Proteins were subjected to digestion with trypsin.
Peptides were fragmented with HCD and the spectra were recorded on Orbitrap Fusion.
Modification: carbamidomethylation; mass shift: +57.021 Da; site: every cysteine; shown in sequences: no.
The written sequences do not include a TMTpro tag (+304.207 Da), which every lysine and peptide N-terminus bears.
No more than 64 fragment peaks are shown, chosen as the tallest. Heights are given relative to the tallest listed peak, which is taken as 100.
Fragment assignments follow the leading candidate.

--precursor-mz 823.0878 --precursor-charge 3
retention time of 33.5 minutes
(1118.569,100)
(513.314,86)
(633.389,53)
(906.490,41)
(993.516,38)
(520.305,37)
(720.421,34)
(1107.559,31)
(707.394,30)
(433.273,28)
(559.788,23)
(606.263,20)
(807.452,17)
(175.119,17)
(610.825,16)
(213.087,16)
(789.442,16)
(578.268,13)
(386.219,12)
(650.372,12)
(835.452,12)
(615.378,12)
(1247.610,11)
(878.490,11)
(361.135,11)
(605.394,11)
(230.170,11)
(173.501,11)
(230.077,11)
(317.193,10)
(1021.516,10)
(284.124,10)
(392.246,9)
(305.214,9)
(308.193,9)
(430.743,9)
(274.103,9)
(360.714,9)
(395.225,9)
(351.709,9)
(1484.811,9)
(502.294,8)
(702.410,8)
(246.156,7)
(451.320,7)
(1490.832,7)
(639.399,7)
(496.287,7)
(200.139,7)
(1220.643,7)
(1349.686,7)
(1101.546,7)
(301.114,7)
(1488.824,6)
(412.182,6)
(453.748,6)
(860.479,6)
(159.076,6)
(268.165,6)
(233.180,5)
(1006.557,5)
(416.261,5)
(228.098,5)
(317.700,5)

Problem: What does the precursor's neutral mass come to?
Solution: It comes to 2466.242 Da, via (m/z − 1.00728) × 3.

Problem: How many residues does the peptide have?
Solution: Length: 21 residues.

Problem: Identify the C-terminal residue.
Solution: Arginine, R.

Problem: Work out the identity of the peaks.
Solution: {"175.119": "y_1", "246.156": "y_2", "317.193": "y_3", "416.261": "y_4", "513.314": "y_5", "650.372": "y_6", "707.394": "y_7", "835.452": "y_8", "906.490": "y_9", "453.748": "y_9++", "1021.516": "y_10", "1118.569": "y_11", "559.788": "y_11++", "1247.610": "y_12", "433.273": "b_1", "520.305": "b_2", "633.389": "b_3", "720.421": "b_4", "807.452": "b_5", "878.490": "b_6", "993.516": "b_7", "1107.559": "b_8", "1220.643": "b_9", "1349.686": "b_10", "496.287": "y_5-NH3", "1101.546": "y_11-NH3", "502.294": "b_2-H2O", "615.378": "b_3-H2O", "702.410": "b_4-H2O", "789.442": "b_5-H2O", "860.479": "b_6-H2O", "605.394": "a_3", "159.076": "SA internal", "213.087": "PD internal", "230.077": "DN internal", "268.165": "PVA internal", "274.103": "SAD internal", "284.124": "PDA internal", "301.114": "ADN internal", "361.135": "SSAD internal", "412.182": "PDAQ internal", "606.263": "PDAQGH internal", "305.214": "intact tag"}

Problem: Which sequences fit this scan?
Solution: {"QSLSSADNLEPDAQGHPVAAR": 0.99}